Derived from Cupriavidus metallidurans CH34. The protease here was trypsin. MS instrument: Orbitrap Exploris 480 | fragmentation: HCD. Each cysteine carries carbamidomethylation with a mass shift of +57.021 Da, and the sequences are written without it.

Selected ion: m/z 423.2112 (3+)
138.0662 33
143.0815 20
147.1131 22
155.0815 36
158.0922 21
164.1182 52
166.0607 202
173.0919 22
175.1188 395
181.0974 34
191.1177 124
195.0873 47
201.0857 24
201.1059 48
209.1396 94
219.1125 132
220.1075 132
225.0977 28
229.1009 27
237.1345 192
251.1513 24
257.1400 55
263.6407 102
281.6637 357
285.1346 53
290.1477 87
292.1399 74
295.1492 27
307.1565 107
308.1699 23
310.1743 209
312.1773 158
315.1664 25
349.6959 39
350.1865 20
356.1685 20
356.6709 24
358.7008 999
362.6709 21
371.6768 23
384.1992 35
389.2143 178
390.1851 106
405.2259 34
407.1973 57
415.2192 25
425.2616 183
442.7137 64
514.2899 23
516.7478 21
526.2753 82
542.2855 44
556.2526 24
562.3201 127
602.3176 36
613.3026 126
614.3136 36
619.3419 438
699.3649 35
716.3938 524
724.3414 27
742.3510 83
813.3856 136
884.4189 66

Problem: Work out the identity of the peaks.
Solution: y1 at 175.1188; b2 at 237.1345; y3 at 389.2143; y7 at 813.3856; y5 at 613.3026; y5 2+ at 307.1565; y10 3+ at 390.1851; b5 2+ at 263.6407; a2 at 209.1396; y2 at 290.1477; b7 at 742.3510; b5 at 526.2753; y8 at 884.4189; y8 2+ at 442.7137; y7 2+ at 407.1973; b3 at 384.1992; b7-H2O at 724.3414; b7 2+ at 371.6768; y1-NH3 at 158.0922; b7-H2O 2+ at 362.6709; int. HFA at 356.1685

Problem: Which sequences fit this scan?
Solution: VHFAAESHVDR
Conf.: 99%